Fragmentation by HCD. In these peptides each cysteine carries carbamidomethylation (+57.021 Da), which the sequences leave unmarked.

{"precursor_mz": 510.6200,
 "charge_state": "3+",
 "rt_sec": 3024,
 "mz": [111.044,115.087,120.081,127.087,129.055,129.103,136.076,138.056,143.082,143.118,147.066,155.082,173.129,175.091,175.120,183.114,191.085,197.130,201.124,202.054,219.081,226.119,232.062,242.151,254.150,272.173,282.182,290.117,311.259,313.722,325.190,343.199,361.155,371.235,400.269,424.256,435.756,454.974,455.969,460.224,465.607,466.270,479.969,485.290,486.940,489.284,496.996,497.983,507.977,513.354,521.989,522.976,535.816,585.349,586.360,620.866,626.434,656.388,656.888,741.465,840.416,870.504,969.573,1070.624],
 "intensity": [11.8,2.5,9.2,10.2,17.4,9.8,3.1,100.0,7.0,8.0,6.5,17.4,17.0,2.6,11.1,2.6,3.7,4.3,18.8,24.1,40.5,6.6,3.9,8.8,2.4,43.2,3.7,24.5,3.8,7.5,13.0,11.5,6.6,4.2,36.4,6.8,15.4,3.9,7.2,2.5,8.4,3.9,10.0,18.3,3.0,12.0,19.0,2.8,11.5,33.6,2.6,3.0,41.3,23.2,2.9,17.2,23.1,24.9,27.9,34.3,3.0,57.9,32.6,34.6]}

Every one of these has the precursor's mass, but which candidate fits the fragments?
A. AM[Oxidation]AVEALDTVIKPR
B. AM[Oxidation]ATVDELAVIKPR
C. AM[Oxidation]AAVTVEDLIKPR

Final answer: C, AM[Oxidation]AAVTVEDLIKPR.

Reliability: 99%
Assigned peaks:
115.087: internal AA-CO
143.082: internal AA
155.082: b2-CH4SO+
173.129: internal VT-CO
175.120: y1+
183.114: internal VT-H2O
191.085: a2+
201.124: internal VT
219.081: b2+
226.119: b3-CH4SO+
242.151: internal AAV
272.173: y2+
290.117: b3+
313.722: y5++
343.199: internal AAVT
361.155: b4+
371.235: y6++
400.269: y3+
435.756: y7++
460.224: b5+
485.290: y8++
486.940: y13+++
489.284: precursor-CH4SO+++
513.354: y4+
535.816: y9++
585.349: y10++
620.866: y11++
626.434: y5+
656.388: y12++
656.888: y12++ M+1
741.465: y6+
840.416: b9-CH4SO+
870.504: y7+
969.573: y8+
1070.624: y9+